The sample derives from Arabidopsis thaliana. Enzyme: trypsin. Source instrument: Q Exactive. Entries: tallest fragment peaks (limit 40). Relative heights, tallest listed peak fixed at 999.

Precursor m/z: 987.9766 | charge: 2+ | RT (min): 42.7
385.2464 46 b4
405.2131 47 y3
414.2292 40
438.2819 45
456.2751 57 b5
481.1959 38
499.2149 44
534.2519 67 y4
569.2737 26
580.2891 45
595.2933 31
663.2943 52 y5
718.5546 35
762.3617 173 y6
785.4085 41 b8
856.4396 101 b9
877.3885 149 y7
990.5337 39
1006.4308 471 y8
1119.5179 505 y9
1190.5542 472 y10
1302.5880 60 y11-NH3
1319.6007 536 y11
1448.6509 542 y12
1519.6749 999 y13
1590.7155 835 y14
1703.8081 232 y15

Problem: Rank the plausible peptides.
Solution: SALLAAEEAIEDVEETER
ID confidence: confident

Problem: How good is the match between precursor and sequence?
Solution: theoretical_mz=987.9787; error=-2.2 ppm.

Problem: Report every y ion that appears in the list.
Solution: y3, y4, y5, y6, y7, y8, y9, y10, y11, y12, y13, y14 and y15.